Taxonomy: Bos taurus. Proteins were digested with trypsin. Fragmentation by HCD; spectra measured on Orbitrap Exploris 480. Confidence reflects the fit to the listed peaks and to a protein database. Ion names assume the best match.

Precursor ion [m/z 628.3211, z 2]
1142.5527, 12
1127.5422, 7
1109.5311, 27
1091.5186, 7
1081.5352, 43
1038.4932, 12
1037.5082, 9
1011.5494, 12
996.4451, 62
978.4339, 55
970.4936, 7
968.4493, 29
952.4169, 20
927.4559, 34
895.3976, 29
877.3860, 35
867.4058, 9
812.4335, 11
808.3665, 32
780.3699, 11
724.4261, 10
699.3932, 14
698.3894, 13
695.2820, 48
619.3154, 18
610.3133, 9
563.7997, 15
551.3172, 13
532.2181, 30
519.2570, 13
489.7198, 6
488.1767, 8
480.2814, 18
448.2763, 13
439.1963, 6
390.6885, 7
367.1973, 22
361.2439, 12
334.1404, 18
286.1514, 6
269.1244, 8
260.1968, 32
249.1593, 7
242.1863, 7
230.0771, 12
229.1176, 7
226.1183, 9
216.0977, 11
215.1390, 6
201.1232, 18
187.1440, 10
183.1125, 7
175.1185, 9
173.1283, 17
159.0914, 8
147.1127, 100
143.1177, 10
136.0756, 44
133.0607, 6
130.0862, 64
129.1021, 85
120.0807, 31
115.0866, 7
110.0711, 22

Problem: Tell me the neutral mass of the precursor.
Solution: By the relation M = (m/z − 1.00728) × 2, M is 1254.628 Da.

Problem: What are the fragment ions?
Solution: 147.1127: y1 +K; 260.1968: y2 +L; 361.2439: y3 +T; 448.2763: y4 +S; 724.4261: y6 +YL; 970.4936: y8 +MD; 563.7997: y9++ +R; 286.1514: b2 +ER; 532.2181: b4 +MD; 695.2820: b5 +Y; 808.3665: b6 +L; 895.3976: b7 +S; 996.4451: b8 +T; 1109.5311: b9 +L; 129.1021: y1-H2O; 130.0862: y1-NH3; 242.1863: y2-H2O; 269.1244: b2-NH3; 877.3860: b7-H2O; 439.1963: b7-H2O++; 978.4339: b8-H2O; 489.7198: b8-H2O++; 1091.5186: b9-H2O; 780.3699: a6; 867.4058: a7; 968.4493: a8; 1081.5352: a9; 619.3154: prec-H2O++; 173.1283: int(LS-CO); 183.1125: int(LS-H2O); 187.1440: int(TL-CO); 201.1232: int(LS); 215.1390: int(TL); 136.0756: imm(Y)

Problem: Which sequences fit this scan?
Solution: ERMDYLSTLK
Chance of being right: 99%

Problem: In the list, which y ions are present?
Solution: y1, y2, y3, y4, y6, y8 and y9.

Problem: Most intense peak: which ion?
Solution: m/z: 147.1127 | Ion: y1 | Description: the last residue (K), charge 1+

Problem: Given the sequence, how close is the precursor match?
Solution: From the calculated m/z, 628.3212, an error of -0.1 ppm follows.